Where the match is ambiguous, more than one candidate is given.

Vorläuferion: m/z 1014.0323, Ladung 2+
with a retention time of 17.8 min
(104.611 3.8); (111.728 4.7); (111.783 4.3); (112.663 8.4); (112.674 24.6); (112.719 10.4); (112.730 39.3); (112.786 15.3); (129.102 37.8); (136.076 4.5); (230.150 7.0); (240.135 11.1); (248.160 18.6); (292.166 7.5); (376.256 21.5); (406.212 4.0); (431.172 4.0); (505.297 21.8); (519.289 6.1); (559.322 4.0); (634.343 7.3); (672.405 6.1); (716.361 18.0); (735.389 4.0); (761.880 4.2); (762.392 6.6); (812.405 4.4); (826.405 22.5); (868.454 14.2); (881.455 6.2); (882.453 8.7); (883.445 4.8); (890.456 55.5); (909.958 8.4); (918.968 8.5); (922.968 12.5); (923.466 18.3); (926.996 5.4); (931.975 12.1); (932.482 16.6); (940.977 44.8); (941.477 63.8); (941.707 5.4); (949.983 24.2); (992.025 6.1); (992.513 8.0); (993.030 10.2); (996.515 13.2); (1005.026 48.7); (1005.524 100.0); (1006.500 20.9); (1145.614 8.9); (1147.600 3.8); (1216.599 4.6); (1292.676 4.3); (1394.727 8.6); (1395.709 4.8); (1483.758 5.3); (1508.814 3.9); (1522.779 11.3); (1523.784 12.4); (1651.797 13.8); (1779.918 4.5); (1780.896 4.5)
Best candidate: YKNLNGLRGEFTEEKTK (confidence 85%); else KYNLNGLRGEFTEEKTK (confidence 15%)
PTMs: none; Chemical formula: C89H143N25O29; Precursor error: +0.8 ppm; Intensity explained: 64%; Cleavages seen: 11 of 16; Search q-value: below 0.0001; Measured neutral mass: 2026.050 Da; Stretches of unproven order: Y1-K2, G6-E10
Peak labels, assuming the first:
mz,ion
248.160,y2
376.256,y3
505.297,y4
634.343,y5
735.389,y6
882.453,y7
1394.727,y12
868.454,y15++
292.166,b2
406.212,b3
519.289,b4
1145.614,b10
1292.676,b11
1522.779,b13
761.880,b13++
1651.797,b14
826.405,b14++
1779.918,b15
890.456,b15++
940.977,b16++
129.102,y1-H2O
230.150,y2-H2O
881.455,b15-H2O++
931.975,b16-H2O++
1005.026,prec-H2O++
1005.524,prec-NH3++
136.076,Imm-Y
932.482,b16-H2O++ M+1
941.477,b16++ M+1
1523.784,b13 M+1

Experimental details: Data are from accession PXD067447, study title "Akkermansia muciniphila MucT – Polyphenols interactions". The biological source of the sample is Akkermansia muciniphila ATCC BAA-835. Experimental condition: strain: MucT (ATCC BAA-835); material: cells; medium: basal medium; treatment: vehicle control; time: 12 h. The proteins underwent trypsin digestion. For these measurements the instrument was Orbitrap Exploris 480 and fragmentation was done by HCD.